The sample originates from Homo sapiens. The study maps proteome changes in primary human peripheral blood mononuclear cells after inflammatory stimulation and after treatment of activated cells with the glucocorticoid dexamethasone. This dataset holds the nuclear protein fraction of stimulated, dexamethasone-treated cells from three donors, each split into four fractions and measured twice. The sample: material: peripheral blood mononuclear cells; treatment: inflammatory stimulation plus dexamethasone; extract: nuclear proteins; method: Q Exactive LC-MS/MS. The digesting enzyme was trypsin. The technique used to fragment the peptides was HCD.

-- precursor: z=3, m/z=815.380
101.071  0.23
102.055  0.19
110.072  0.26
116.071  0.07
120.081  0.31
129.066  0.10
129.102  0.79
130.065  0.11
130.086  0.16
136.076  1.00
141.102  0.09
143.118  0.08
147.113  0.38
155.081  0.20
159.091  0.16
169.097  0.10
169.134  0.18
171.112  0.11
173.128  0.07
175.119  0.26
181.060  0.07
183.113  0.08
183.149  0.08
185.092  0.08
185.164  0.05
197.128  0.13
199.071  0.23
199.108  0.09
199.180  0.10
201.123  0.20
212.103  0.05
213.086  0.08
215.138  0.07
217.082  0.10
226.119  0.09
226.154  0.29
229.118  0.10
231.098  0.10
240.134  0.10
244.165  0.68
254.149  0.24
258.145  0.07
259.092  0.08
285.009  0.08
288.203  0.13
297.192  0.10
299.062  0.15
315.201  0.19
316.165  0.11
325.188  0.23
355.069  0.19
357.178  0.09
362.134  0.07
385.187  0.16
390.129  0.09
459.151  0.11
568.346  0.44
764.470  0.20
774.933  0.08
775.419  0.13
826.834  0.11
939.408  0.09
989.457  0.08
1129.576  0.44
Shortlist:
1. [-17.0265]-QDYSEEC[+57.0215]GRKEEWPVPGVAPK: probable
Formula: C107H158N28O36S | Theoretical neutral mass: 2443.1114 Da | Protein match: Phostensin (PPP1R18, Q6NYC8) | Location: 270-290 | Species: Homo sapiens
Fragment matches: 136.076 = immonium Y, 129.102 = y1-H2O, 244.165 = y2, 568.346 = y6, 147.113 = y1, 226.154 = y2-H2O, 254.149 = internal-VPG, 101.071 = immonium Q, 325.188 = internal-PGVA, 199.071 = a2, 764.470 = y8, 315.201 = y3, 102.055 = immonium E, 159.091 = immonium W, 130.086 = y1-NH3, 775.419 = y14++, 459.151 = b4-H2O, 297.192 = y3-H2O, 390.129 = b3, 362.134 = a3